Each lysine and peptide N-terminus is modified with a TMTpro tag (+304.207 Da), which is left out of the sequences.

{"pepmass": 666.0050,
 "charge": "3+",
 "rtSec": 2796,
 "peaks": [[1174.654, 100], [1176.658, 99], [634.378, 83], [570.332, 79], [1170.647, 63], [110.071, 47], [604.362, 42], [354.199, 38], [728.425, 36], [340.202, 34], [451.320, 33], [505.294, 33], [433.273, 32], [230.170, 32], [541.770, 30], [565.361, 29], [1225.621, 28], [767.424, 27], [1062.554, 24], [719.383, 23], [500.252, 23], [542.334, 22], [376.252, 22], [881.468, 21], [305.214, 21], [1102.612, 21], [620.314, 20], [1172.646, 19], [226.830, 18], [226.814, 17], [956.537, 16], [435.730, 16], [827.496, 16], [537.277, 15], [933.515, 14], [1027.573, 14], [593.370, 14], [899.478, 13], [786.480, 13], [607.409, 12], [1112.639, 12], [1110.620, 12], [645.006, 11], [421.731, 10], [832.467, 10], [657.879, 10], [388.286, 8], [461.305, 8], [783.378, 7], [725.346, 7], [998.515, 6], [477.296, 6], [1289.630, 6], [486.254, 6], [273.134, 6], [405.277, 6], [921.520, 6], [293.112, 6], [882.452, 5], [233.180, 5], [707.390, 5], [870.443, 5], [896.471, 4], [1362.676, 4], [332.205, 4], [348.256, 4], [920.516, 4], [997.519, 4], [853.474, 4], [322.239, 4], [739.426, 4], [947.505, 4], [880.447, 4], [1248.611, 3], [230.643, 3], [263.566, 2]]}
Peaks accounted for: immonium H (110.07), tag ion (305.21), b3++ (354.20), a1 (405.28), b1 (433.27), b4++ (435.73), b5++ (500.25), y5 (537.28), b6-H2O++ (541.77), a2 (542.33), b2 (570.33), y6-CH4SO (620.31), b3 (707.39), y7-CH4SO (719.38), y7 (783.38), y8-CH4SO (832.47), y8 (896.47), y9-CH4SO (933.52), y9 (997.52), y10-CH4SO (1062.55), y11-CH4SO (1225.62), y11 (1289.63), y12-CH4SO (1362.68)
Top candidate: QHHYETIVM[Oxidation]GASFR, probability 0.99
Monoisotopic mass: 1994.9957 Da | Precursor error: -1.3 ppm | Explained intensity: 32% | Bonds covered: 8 of 13 | Measured neutral mass: 1994.993 Da | Order taken from the database: V8-M9, G10-R14

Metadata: Proteolysis: trypsin. Acquisition instrument: Orbitrap Fusion Lumos.